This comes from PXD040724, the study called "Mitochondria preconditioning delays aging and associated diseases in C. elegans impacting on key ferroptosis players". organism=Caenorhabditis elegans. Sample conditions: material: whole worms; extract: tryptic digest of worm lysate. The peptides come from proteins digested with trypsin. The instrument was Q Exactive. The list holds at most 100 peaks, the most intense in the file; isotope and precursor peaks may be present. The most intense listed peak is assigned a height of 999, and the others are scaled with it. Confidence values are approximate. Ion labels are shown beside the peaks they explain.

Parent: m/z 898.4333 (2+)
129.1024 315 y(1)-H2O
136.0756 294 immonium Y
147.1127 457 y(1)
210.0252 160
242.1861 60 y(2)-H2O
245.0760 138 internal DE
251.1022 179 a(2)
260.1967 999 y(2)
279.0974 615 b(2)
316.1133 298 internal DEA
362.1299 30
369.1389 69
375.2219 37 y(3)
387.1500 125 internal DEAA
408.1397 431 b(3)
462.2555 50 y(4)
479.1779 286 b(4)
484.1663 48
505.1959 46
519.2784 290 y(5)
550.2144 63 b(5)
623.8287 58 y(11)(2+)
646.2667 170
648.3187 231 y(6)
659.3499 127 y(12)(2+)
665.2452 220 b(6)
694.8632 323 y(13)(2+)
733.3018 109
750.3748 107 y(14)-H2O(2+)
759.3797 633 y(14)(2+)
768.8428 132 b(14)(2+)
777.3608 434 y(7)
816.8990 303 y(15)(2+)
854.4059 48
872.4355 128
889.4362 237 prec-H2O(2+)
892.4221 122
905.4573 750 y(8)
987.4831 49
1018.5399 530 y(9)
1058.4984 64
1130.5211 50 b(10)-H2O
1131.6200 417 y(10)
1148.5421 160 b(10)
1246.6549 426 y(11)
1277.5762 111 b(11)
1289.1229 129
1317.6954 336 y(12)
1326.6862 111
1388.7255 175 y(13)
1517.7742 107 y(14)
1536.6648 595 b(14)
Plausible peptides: {"YDEAADLLKEEGSDIK": "very high"}
Mods: none; Molecular formula: C77H122N18O31; Theoretical neutral mass: 1794.8523 Da; Error: -0.2 ppm; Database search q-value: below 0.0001; From protein: Protein disulfide-isomerase 1 (pdi-1, Q17967); Position in protein: 62-77; Protein's organism: Caenorhabditis elegans; Precursor neutral mass: 1794.852 Da